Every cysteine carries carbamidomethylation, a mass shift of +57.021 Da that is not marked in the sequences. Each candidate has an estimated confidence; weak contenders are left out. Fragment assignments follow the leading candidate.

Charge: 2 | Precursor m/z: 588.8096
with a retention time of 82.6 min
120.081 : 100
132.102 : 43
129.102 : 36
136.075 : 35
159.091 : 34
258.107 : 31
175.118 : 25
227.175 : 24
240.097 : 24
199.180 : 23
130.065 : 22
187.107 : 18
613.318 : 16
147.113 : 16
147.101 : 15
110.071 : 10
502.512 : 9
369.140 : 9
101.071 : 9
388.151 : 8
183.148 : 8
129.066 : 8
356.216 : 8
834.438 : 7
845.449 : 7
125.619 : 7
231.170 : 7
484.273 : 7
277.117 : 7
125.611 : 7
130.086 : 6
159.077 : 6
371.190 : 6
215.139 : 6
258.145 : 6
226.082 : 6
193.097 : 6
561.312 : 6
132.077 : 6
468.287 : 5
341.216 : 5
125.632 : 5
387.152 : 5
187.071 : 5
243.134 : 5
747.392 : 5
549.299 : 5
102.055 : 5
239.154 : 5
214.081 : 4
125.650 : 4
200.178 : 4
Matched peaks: y1 +I (132.102) | y2 +V (231.170) | b2 +LL (227.175) | b3 +E (356.216) | b4 +Q (484.273) | b5 +E (613.318) | a2 (199.180) | internal-EQE-H2O (369.140) | internal-LEQ (371.190) | internal-EQE (387.152) | imm. Q (101.071) | imm. E (102.055) | imm. F (120.081)
Proposed sequence: LLEQEFADVI
Probability correct: 99%
Bond coverage: 6 of 9 | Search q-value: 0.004 | Termini: one end was not made by the enzyme | Order not shown by the fragments: F6-D8

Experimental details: Organisms in this study: Mycobacterium tuberculosis and Homo sapiens. Proteins digested by filter-aided sample preparation (FASP) with trypsin; shotgun LC-MS/MS on an Ultimate 3000 nano-LC coupled to a Q Exactive mass spectrometer, data-dependent acquisition. Recorded for this sample: extract: FASP tryptic digest. Proteolysis was carried out with trypsin. Measured on Q Exactive (HCD).